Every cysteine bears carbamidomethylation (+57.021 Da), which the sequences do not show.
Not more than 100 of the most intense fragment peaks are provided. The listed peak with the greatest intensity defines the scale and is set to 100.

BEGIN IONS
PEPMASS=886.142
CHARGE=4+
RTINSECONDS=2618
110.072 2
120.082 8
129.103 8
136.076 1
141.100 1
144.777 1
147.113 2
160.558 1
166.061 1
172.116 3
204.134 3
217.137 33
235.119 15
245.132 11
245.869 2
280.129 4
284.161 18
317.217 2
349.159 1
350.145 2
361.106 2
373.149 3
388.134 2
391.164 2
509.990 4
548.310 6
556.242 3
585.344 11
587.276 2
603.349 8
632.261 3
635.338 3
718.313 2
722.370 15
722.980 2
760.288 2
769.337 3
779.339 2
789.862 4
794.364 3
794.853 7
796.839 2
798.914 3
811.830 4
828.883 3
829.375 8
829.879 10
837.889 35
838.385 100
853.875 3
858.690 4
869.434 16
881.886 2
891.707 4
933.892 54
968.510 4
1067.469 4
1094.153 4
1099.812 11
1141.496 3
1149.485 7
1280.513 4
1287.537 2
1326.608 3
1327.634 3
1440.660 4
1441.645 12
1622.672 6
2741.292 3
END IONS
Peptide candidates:
1. MIEEEMKEEMKEDVDPHN(deam)GADDVFSSSGSLGK - 75%
2. MIEEEMKEEMKEDVDPHNGADDVFSSSGSLGK selected as M+1 - 10%
Taxon: Homo sapiens
Assignments, taking the likeliest candidate: 110.072 (immonium H) | 120.082 (immonium F) | 129.103 (y1-H2O) | 147.113 (y1) | 204.134 (y2) | 217.137 (a2) | 235.119 (internal PH) | 245.132 (b2) | 317.217 (y3) | 350.145 (internal DPH) | 388.134 (internal EEE) | 548.310 (y6) | 632.261 (b5) | 635.338 (y7) | 722.370 (y8) | 769.337 (b12²⁺) | 789.862 (y16²⁺) | 829.375 (y17-H2O²⁺) | 829.879 (y17-NH3²⁺) | 838.385 (y17²⁺) | 858.690 (b22³⁺) | 869.434 (y9) | 881.886 (parent-NH3⁴⁺) | 891.707 (b23³⁺) | 933.892 (b15²⁺) | 968.510 (y10) | 1067.469 (y21²⁺) | 1099.812 (y30³⁺) | 1149.485 (b9) | 1280.513 (b10) | 1287.537 (b22²⁺) | 1326.608 (y14) | 1441.645 (y15)

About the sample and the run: Taxon: Homo sapiens. Fragmentation | HCD.